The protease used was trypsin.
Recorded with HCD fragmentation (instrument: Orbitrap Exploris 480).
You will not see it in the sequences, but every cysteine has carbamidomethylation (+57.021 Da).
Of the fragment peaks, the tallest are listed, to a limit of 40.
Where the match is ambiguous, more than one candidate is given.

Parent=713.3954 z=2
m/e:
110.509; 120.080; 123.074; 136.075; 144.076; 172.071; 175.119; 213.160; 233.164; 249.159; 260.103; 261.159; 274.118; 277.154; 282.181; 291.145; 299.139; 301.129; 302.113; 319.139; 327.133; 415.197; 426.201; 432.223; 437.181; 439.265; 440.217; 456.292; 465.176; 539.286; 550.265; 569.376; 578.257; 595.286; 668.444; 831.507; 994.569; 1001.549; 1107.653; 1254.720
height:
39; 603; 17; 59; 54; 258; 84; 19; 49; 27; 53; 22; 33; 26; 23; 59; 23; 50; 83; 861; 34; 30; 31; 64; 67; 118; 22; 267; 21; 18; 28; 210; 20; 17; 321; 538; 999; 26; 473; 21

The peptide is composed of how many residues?
12 residues in total.

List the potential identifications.
NGFIYYVLPAIR 99%

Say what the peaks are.
120.080 -> imm(F), 136.075 -> imm(Y), 144.076 -> a2, 172.071 -> b2, 175.119 -> y1, 213.160 -> internal VL, 233.164 -> internal FI-28, 249.159 -> internal IY-28, 261.159 -> internal FI, 277.154 -> internal IY, 282.181 -> internal LPA, 291.145 -> a3, 299.139 -> internal YY-28, 301.129 -> b3-18, 302.113 -> b3-17, 319.139 -> b3, 327.133 -> internal YY, 415.197 -> b4-17, 426.201 -> internal YYV, 432.223 -> b4, 439.265 -> y4-17, 440.217 -> internal IYY, 456.292 -> y4, 539.286 -> internal IYYV, 569.376 -> y5, 578.257 -> b5-17, 595.286 -> b5, 668.444 -> y6, 831.507 -> y7, 994.569 -> y8, 1107.653 -> y9, 1254.720 -> y10

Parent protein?
Uncharacterized protein (LOC100798239, I1KYW3, Glycine max), residues 37 to 48 (other genes whose proteins hold it: 1).

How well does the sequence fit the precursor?
Taking 713.3981 as the calculated m/z, the error equals -3.8 ppm.

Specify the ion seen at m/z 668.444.
Identity of m/z 668.444: y6 - the last 6 residues (VLPAIR), charge 1+.

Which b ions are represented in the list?
b2, b3, b4 and b5.